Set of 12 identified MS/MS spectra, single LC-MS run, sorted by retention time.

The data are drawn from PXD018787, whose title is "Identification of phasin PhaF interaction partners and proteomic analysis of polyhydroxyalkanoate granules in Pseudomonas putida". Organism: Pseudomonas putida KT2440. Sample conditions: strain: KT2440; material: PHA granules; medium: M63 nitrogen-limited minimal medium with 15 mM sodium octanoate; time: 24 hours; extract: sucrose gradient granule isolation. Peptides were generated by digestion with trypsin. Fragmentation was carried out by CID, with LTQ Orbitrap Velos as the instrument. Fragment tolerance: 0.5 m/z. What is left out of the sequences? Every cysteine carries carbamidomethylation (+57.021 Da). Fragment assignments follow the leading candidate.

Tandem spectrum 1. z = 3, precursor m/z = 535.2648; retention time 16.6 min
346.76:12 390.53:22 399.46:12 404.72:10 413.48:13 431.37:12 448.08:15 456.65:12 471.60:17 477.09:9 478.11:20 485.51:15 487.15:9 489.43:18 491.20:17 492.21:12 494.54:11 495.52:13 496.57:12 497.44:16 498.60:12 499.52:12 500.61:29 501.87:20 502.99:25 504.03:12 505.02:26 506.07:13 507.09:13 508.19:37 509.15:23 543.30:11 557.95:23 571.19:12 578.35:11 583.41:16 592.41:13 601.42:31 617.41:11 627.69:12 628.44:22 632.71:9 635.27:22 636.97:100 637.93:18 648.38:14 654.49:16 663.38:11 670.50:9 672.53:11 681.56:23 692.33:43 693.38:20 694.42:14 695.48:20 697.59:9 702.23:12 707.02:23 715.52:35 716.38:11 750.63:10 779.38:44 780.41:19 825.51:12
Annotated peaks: 779.38 -> y7, 692.33 -> y6, 715.52 -> b13²⁺, 681.56 -> y12²⁺, 635.27 -> y5, 693.38 -> y6 iso1, 780.41 -> y7 iso1, 583.41 -> b5, 485.51 -> b9²⁺, 413.48 -> b7²⁺, 431.37 -> y3, 825.51 -> b7, 578.35 -> y4
Proposed sequence: NKKPDELSGGM[Oxidation]QQR (high, 99%)
Mods: oxidation on M11
Calculated monoisotopic mass: 1602.7784 Da
Share of listed intensity explained: 24%
Order not shown by the fragments: N1-K2, K3-D5, E6-L7

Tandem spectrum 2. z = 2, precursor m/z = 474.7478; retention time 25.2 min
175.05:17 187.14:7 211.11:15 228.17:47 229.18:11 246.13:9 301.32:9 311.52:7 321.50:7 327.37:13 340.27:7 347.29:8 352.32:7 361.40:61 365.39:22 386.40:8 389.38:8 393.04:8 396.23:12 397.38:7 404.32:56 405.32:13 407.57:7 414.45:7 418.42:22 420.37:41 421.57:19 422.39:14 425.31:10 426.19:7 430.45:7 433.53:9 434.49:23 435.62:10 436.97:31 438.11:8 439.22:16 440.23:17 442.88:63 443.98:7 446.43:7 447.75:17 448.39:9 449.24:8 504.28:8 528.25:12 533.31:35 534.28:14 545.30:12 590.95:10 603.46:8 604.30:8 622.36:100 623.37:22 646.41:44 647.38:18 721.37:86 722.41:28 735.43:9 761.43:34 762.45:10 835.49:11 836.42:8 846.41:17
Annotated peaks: 622.36 -> y6, 721.37 -> y7, 361.40 -> y7²⁺, 404.32 -> y4, 228.17 -> b2, 722.41 -> y7 iso1, 418.42 -> y8²⁺, 623.37 -> y6 iso1, 175.05 -> y1, 211.11 -> b2-NH3, 327.37 -> b3, 405.32 -> y4 iso1, 545.30 -> b5, 528.25 -> b5-NH3, 835.49 -> y8, 246.13 -> y2, 347.29 -> y3, 604.30 -> y6-H2O
Proposed sequence: LNVM[Oxidation]AGTAR (high, 99%)
Mods: oxidation on M4
Calculated monoisotopic mass: 947.4859 Da
Share of listed intensity explained: 44%
Order not shown by the fragments: M4-A5

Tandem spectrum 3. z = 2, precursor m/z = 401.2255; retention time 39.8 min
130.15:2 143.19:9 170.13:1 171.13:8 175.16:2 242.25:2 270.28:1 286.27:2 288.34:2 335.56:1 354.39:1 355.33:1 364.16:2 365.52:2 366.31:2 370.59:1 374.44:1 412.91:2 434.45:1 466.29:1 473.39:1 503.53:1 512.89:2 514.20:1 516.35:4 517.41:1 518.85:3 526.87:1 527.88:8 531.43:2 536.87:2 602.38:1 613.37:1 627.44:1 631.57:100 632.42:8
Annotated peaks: 631.57 -> y5, 143.19 -> a2, 171.13 -> b2, 632.42 -> y5 iso1, 516.35 -> y4, 288.34 -> y2, 286.27 -> b3, 517.41 -> y4 iso1
Proposed sequence: AVDDLLR (high, 98%)
Mods: none
Calculated monoisotopic mass: 800.4392 Da
Share of listed intensity explained: 74%
Order not shown by the fragments: A1-V2, D4-L5, L6-R7

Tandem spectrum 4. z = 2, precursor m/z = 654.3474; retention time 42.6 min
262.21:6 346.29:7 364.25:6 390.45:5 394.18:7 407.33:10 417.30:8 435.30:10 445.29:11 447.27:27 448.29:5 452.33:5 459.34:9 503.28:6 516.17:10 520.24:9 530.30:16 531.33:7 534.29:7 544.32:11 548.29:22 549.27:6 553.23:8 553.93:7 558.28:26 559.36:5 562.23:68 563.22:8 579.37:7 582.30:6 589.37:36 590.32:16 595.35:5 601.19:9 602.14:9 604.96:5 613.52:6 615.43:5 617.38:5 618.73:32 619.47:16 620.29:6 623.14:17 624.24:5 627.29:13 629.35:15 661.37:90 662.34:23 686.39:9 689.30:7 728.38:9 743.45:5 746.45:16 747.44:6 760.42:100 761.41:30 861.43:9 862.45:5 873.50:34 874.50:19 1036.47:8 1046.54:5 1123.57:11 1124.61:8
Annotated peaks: 760.42 -> y7, 661.37 -> y6, 562.23 -> y5, 873.50 -> y8, 761.41 -> y7 iso1, 447.27 -> y4, 662.34 -> y6 iso1, 548.29 -> b5, 874.50 -> y8 iso1, 530.30 -> b5-H2O, 746.45 -> b7, 629.35 -> b6-H2O, 1123.57 -> y10, 544.32 -> y5-H2O, 407.33 -> a4, 435.30 -> b4, 520.24 -> a5, 728.38 -> b7-H2O, 861.43 -> b8, 1036.47 -> y9, 1124.61 -> y10 iso1, 563.22 -> y5 iso1, 417.30 -> b4-H2O, 262.21 -> y2, 747.44 -> b7 iso1, 549.27 -> b5 iso1, 743.45 -> y7-NH3, 1046.54 -> b10, 448.29 -> y4 iso1, 862.45 -> b8 iso1
Proposed sequence: LASYLVVDNASR (high, 99%)
Mods: none
Calculated monoisotopic mass: 1306.6881 Da
Share of listed intensity explained: 64%
Order not shown by the fragments: L1-A2, N9-A10, S11-R12

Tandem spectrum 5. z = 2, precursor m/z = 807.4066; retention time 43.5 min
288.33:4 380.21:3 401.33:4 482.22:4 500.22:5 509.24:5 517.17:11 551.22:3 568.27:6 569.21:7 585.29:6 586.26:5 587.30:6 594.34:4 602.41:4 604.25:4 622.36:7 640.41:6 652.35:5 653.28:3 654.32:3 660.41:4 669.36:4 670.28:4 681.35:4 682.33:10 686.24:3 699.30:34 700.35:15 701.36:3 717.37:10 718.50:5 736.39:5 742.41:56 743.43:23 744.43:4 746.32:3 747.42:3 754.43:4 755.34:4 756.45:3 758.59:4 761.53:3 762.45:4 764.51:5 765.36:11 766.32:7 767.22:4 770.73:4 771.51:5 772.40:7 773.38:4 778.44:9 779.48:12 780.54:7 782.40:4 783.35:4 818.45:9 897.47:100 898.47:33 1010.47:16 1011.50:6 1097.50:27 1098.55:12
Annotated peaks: 897.47 -> y8, 699.30 -> y6, 898.47 -> y8 iso1, 1097.50 -> y10, 1010.47 -> y9, 700.35 -> y6 iso1, 1098.55 -> y10 iso1, 517.17 -> b5, 717.37 -> b7, 682.33 -> y6-NH3, 778.44 -> y7-H2O, 818.45 -> b8, 585.29 -> y5-NH3, 1011.50 -> y9 iso1, 587.30 -> b6-NH3, 500.22 -> b5-NH3, 718.50 -> b7 iso1, 604.25 -> b6, 681.35 -> y6-H2O, 602.41 -> y5
Proposed sequence: SDSNLSITPPNAEIR (high, 99%)
Mods: none
Calculated monoisotopic mass: 1612.8057 Da
Share of listed intensity explained: 54%
Order not shown by the fragments: S1-L5, N11-R15

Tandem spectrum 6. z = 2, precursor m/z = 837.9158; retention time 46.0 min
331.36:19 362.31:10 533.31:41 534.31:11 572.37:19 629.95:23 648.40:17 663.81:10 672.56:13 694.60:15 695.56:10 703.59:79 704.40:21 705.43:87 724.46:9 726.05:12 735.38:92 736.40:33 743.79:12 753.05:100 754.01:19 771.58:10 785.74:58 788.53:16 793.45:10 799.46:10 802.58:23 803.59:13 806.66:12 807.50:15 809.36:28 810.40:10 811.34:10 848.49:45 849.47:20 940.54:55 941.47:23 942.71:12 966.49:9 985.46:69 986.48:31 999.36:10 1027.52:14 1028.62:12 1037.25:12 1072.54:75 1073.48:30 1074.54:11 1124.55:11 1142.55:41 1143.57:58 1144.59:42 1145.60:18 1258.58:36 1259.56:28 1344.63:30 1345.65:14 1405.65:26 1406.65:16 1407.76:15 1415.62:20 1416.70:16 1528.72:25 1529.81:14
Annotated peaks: 753.05 -> y14²⁺, 735.38 -> y7, 703.59 -> y13²⁺, 1072.54 -> y10, 985.46 -> y9, 1143.57 -> y11, 940.54 -> b9, 848.49 -> y8, 1144.59 -> y11 iso1, 533.31 -> y5, 1142.55 -> b11, 1258.58 -> y12, 736.40 -> y7 iso1, 986.48 -> y9 iso1, 1344.63 -> b13, 1073.48 -> y10 iso1, 1259.56 -> y12 iso1, 809.36 -> b8-H2O, 1405.65 -> y13, 1528.72 -> b15, 629.95 -> y12²⁺, 802.58 -> y15²⁺, 941.47 -> b9 iso1, 1415.62 -> b14, 849.47 -> y8 iso1, 331.36 -> y3, 648.40 -> y6, 1406.65 -> y13 iso1, 1416.70 -> b14 iso1, 1027.52 -> b10, 1345.65 -> b13 iso1, 1529.81 -> b15 iso1, 534.31 -> y5 iso1, 1124.55 -> b11-H2O, 810.40 -> b8-H2O iso1, 799.46 -> a8
Proposed sequence: AVVFDASHLSDSDALK (high, 99%)
Mods: none
Calculated monoisotopic mass: 1673.8261 Da
Share of listed intensity explained: 72%
Order not shown by the fragments: S12-D13

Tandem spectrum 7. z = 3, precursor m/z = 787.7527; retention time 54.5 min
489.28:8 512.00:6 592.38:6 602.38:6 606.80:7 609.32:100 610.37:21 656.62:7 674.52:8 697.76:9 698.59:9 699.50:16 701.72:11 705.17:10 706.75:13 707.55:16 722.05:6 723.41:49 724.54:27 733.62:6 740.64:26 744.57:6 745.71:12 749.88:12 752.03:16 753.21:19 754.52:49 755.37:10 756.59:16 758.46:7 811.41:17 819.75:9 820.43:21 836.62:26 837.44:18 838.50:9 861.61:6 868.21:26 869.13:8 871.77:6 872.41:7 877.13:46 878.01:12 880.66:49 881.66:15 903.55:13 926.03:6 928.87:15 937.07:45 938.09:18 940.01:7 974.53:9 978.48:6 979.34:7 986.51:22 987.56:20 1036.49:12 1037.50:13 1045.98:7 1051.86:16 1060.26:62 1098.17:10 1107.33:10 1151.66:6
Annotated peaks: 609.32 -> y6, 1060.26 -> y20²⁺, 880.66 -> y17²⁺, 723.41 -> y7, 754.52 -> b14-H2O²⁺, 877.13 -> b16²⁺, 937.07 -> y18²⁺, 724.54 -> y7 iso1, 836.62 -> y8, 868.21 -> b16-H2O²⁺, 986.51 -> y19²⁺, 610.37 -> y6 iso1, 820.43 -> b15²⁺, 837.44 -> y8 iso1, 1036.49 -> y10, 489.28 -> b4, 602.38 -> b5, 592.38 -> y6-NH3
Proposed sequence: IEFVLSNSGHIQSILNPPGNPK (high, 99%)
Mods: none
Calculated monoisotopic mass: 2360.2488 Da
Share of listed intensity explained: 54%
Order not shown by the fragments: I1-E2, S6-Q12, S13-I14, P17-K22

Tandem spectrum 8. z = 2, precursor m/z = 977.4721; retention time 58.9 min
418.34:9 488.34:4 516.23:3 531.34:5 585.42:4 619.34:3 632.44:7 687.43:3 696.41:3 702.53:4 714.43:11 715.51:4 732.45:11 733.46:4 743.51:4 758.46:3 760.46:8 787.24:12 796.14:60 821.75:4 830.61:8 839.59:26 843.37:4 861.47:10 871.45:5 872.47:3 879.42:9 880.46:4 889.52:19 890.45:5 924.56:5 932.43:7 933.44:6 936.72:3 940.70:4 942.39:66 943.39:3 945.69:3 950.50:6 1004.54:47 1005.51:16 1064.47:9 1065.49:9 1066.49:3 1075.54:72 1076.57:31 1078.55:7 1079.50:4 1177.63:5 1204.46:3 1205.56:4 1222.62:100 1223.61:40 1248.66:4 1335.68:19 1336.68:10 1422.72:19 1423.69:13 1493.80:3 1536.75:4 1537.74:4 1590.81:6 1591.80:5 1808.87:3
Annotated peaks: 1222.62 -> y11, 1075.54 -> y10, 796.14 -> y15²⁺, 1004.54 -> y9, 1223.61 -> y11 iso1, 1076.57 -> y10 iso1, 839.59 -> y16²⁺, 1422.72 -> y13, 889.52 -> y8, 1335.68 -> y12, 1005.51 -> y9 iso1, 1423.69 -> b13, 714.43 -> b7-H2O, 732.45 -> b7, 1336.68 -> y12 iso1, 861.47 -> b8-H2O, 879.42 -> b8, 418.34 -> y4, 1065.49 -> b10, 760.46 -> y7, 632.44 -> y6, 932.43 -> b9-H2O, 1590.81 -> y15, 950.50 -> b9, 871.45 -> y8-H2O, 890.45 -> y8 iso1, 531.34 -> y5, 1591.80 -> y15 iso1, 1536.75 -> b14, 733.46 -> b7 iso1, 743.51 -> y7-NH3, 880.46 -> b8 iso1, 1205.56 -> y11-NH3, 1537.74 -> b14 iso1, 715.51 -> b7-H2O iso1, 1066.49 -> b10 iso1, 1493.80 -> y14, 619.34 -> b6
Proposed sequence: FESPASLFADEQTIEAAK (high, 99%)
Mods: none
Calculated monoisotopic mass: 1952.9367 Da
Share of listed intensity explained: 78%
Order not shown by the fragments: F1-E2, E15-K18

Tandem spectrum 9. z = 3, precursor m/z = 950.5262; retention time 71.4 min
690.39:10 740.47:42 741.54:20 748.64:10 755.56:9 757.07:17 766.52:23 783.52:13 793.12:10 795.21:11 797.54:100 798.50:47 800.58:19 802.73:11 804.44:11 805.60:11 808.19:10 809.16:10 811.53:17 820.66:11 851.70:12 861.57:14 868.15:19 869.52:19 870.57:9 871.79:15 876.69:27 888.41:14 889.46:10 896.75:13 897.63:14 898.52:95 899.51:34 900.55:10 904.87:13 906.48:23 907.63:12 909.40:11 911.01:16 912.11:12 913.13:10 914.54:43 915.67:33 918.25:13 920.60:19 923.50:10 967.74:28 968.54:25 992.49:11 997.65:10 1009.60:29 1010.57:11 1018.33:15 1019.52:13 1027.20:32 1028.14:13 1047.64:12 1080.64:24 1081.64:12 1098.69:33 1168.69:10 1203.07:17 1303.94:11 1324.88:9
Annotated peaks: 797.54 -> y8, 898.52 -> y9, 798.50 -> y8 iso1, 740.47 -> y7, 899.51 -> y9 iso1, 1098.69 -> y11, 1027.20 -> b21²⁺, 1009.60 -> b11, 876.69 -> b18²⁺ or y17-H2O²⁺, 1080.64 -> b12, 766.52 -> b8, 741.54 -> y7 iso1, 1010.57 -> b11 iso1, 997.65 -> y10
Proposed sequence: IILAAGNISGVASVEDQITVTGPVVQAAR (fairly high, 90%)
Mods: none
Calculated monoisotopic mass: 2848.5658 Da
Share of listed intensity explained: 42%
Order not shown by the fragments: I1-I8, S9-V11, S13-I18, P23-R29

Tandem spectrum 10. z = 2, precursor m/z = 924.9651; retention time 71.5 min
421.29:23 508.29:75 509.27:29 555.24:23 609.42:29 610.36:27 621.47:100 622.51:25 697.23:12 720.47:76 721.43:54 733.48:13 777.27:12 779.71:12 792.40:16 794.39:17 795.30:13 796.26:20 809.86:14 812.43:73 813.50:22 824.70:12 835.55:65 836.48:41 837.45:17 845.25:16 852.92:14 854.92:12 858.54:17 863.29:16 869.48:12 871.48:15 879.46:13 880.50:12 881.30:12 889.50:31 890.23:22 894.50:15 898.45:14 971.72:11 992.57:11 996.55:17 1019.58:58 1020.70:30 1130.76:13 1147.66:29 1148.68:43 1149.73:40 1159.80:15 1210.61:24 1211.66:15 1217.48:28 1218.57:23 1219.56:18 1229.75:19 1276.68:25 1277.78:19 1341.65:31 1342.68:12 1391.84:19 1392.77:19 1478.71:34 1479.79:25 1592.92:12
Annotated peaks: 621.47 -> y5, 720.47 -> y6, 508.29 -> y4, 812.43 -> b7-H2O, 835.55 -> y7, 1019.58 -> y9, 1148.68 -> y10, 836.48 -> y7 iso1, 1478.71 -> y13, 1341.65 -> b12, 889.50 -> y8-NH3, 1020.70 -> y9 iso1, 509.27 -> y4 iso1, 622.51 -> y5 iso1, 1479.79 -> y13 iso1, 1276.68 -> y11, 1210.61 -> b11-H2O, 421.29 -> y3, 555.24 -> b5-H2O, 813.50 -> b7-H2O iso1, 1277.78 -> y11 iso1, 1392.77 -> y12 iso1, 1391.84 -> y12, 996.55 -> b9-H2O, 1211.66 -> b11-H2O iso1, 1342.68 -> b12 iso1
Proposed sequence: EQLSDQEIADVLSFVR (high, 99%)
Mods: none
Calculated monoisotopic mass: 1847.9265 Da
Share of listed intensity explained: 58%
Order not shown by the fragments: E1-L3, I8-A9, F14-R16

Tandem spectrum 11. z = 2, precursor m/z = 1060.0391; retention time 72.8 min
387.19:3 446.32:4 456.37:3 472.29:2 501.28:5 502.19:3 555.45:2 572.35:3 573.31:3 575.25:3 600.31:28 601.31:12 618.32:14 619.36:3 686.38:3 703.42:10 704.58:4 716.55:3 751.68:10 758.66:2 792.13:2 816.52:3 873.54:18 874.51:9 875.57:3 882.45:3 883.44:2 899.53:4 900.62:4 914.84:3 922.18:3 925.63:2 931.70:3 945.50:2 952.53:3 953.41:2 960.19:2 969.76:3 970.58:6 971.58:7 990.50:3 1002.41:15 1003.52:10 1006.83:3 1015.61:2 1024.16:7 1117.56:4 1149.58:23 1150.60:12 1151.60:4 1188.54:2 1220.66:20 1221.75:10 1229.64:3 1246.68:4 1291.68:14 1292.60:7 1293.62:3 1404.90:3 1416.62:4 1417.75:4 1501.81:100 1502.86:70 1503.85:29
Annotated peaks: 1501.81 -> y14, 1502.86 -> y14 iso1, 600.31 -> b5-H2O, 1149.58 -> y10, 1220.66 -> y11, 873.54 -> y8, 1002.41 -> y9, 618.32 -> b5, 1291.68 -> y12, 1150.60 -> y10 iso1, 1221.75 -> y11 iso1, 703.42 -> y6, 1003.52 -> y9 iso1, 751.68 -> y14²⁺, 874.51 -> y8 iso1, 1292.60 -> y12 iso1, 970.58 -> b9, 501.28 -> b4-H2O, 1246.68 -> b11, 446.32 -> y4, 1417.75 -> b13 iso1, 899.53 -> b8, 704.58 -> y6 iso1, 1416.62 -> b13, 1117.56 -> b10, 816.52 -> y7, 882.45 -> b8-NH3, 619.36 -> b5 iso1, 1229.64 -> b11-NH3, 686.38 -> y6-NH3, 931.70 -> y17²⁺, 952.53 -> b9-H2O, 387.19 -> b3-H2O, 1404.90 -> y13, 883.44 -> b8-NH3 iso1
Proposed sequence: EQFNVPLAAFEGIQESLAR (high, 99%)
Mods: none
Calculated monoisotopic mass: 2118.0746 Da
Share of listed intensity explained: 78%
Order not shown by the fragments: E1-Q2, F3-V5, Q14-E15, S16-R19

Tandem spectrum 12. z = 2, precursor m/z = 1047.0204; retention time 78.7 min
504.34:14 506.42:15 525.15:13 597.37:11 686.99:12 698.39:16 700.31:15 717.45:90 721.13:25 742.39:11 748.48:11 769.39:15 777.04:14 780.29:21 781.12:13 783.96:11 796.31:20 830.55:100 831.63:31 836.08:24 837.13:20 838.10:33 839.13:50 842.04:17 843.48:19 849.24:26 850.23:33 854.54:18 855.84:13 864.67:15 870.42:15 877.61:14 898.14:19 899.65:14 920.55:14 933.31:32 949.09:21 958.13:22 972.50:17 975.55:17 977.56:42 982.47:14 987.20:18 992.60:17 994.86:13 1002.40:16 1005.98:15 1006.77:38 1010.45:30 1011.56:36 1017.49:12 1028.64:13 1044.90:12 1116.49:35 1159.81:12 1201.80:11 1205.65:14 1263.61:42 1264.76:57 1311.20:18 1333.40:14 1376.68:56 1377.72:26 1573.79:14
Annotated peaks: 830.55 -> y8, 717.45 -> y7, 1376.68 -> b12, 1263.61 -> b11, 977.56 -> y9, 1116.49 -> b10, 831.63 -> y8 iso1, 1377.72 -> b12 iso1, 870.42 -> b8-H2O, 1205.65 -> y11
Proposed sequence: [Gln->pyro-Glu]-QENLLGSYDLFLPVGDTTK (fairly high, 90%)
Mods: cyclisation to pyroglutamate on the N-terminus
Calculated monoisotopic mass: 2092.0365 Da
Share of listed intensity explained: 30%
Order not shown by the fragments: Q1-Y8, D9-L10, P13-K19